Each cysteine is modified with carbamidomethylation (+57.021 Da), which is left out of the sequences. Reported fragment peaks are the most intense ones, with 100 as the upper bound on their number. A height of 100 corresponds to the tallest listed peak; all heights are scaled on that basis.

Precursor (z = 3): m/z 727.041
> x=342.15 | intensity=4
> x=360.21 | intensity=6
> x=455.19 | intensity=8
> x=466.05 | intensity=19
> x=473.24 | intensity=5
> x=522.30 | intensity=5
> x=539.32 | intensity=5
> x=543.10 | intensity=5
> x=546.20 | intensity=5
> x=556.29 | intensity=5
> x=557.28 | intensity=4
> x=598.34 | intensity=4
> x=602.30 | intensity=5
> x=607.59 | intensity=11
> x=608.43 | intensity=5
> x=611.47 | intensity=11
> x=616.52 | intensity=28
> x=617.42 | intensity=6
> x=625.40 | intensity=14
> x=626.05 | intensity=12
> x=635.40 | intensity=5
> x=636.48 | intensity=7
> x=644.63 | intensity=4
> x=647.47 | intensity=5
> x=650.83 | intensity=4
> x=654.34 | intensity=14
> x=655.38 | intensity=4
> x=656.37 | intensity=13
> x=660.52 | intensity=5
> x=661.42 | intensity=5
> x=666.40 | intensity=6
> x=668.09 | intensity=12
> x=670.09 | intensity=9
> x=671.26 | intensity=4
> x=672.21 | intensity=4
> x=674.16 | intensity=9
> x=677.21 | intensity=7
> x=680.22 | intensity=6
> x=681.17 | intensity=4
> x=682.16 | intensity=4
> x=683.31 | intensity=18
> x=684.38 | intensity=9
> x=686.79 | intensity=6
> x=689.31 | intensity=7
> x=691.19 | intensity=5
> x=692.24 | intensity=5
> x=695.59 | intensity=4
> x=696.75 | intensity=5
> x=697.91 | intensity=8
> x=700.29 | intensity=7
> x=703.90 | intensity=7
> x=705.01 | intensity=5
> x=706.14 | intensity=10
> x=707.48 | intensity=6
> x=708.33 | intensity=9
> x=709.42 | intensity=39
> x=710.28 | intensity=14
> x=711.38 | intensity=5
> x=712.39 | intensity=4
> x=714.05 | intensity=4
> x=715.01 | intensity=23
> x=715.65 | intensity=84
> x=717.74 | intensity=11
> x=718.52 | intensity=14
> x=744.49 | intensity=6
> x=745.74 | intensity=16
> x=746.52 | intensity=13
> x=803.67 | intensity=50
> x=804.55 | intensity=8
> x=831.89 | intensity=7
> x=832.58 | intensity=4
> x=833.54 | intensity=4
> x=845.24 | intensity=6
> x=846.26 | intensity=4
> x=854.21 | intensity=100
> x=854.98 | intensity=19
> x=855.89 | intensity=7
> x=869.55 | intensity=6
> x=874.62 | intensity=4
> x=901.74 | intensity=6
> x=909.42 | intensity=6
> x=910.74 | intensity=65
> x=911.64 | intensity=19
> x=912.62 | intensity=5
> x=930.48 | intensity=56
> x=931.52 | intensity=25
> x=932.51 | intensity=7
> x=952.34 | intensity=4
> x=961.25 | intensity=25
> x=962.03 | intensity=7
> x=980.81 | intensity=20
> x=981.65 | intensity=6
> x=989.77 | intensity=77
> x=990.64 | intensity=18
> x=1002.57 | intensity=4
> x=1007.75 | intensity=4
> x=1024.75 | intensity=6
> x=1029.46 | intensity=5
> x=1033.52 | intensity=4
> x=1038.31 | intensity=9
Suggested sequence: NSGTLTN[Deamidated]GVRTFPSVRQSSGL
Assignment confidence: 98%
Modifications: deamidation on N7
Molecular formula: C91H151N29O33
Intensity explained: 42%
Bonds covered: 9 of 20
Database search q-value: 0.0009
Measured neutral mass: 2178.101 Da
Ions assigned:
- y16++, 854.21
- y19++, 989.77
- y17++, 910.74
- y9, 930.48
- y15++, 803.67
- b12-H2O++, 616.52
- y18++, 961.25
- y9 M+1, 931.52
- y9++, 466.05
- b12++, 625.40
- y12++, 668.09
- y17+++, 607.59
- y13++ or b14++, 717.74
- b13++, 674.16
- b4, 360.21
- y6, 647.47

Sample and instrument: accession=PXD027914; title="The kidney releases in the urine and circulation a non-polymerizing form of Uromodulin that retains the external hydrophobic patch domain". The origin of the sample is Homo sapiens. Sample conditions: method: Orbitrap Fusion Lumos, chymotrypsin digest, CID. Cleaved with chymotrypsin. Fragmentation = CID. Fragment tolerance: 0.5 m/z.